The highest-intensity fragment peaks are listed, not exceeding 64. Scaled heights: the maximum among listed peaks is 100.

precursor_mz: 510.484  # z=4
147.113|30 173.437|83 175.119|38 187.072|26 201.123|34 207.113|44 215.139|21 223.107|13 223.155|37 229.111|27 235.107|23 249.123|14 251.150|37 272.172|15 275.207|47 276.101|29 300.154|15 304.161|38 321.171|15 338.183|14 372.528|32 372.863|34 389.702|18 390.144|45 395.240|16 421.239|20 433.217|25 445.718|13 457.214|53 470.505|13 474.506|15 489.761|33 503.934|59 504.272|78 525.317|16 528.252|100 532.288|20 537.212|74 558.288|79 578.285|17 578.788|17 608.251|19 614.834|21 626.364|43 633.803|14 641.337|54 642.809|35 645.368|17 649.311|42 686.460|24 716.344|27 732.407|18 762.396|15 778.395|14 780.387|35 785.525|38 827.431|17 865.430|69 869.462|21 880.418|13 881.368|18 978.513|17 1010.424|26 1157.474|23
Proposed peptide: M(+15.99)QNFAFEESYRETDKK
Est. probability: 99%
Modified residues: oxidation on M1 | Chemical formula: C88H131N23O31S | Explained intensity: 18% | Order not shown by the fragments: M1-Q2, E8-D14
What each peak is:
147.113|30[y1] 173.437|83[none] 175.119|38[none] 187.072|26[none] 201.123|34[none] 207.113|44[none] 215.139|21[none] 223.107|13[none] 223.155|37[none] 229.111|27[none] 235.107|23[none] 249.123|14[none] 251.150|37[none] 272.172|15[none] 275.207|47[y2] 276.101|29[b2] 300.154|15[none] 304.161|38[none] 321.171|15[none] 338.183|14[none] 372.528|32[none] 372.863|34[none] 389.702|18[none] 390.144|45[b3] 395.240|16[none] 421.239|20[none] 433.217|25[none] 445.718|13[none] 457.214|53[none] 470.505|13[none] 474.506|15[none] 489.761|33[none] 503.934|59[none] 504.272|78[none] 525.317|16[none] 528.252|100[none] 532.288|20[none] 537.212|74[b4] 558.288|79[none] 578.285|17[y9++] 578.788|17[y9++ M+1] 608.251|19[b5] 614.834|21[none] 626.364|43[none] 633.803|14[y10-H2O++] 641.337|54[none] 642.809|35[y10++] 645.368|17[none] 649.311|42[none] 686.460|24[none] 716.344|27[y11++] 732.407|18[none] 762.396|15[none] 778.395|14[none] 780.387|35[none] 785.525|38[none] 827.431|17[none] 865.430|69[none] 869.462|21[none] 880.418|13[none] 881.368|18[none] 978.513|17[none] 1010.424|26[none] 1157.474|23[none]

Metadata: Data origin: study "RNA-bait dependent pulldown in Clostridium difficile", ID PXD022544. The sample was sourced from Clostridioides difficile 630. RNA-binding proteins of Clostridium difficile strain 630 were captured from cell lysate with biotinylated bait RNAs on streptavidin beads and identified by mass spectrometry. Bait RNAs coupled to adaptor-biotin streptavidin Dynabeads M-270; lysate applied, washed, eluted with LDS sample buffer; LC-MS/MS on Orbitrap Fusion. Sample details: strain: 630; material: cell lysate; extract: RNA-bait pull-down eluate (streptavidin beads). Digested with trypsin. Instrument used: Orbitrap Fusion. Fragmentation used: HCD.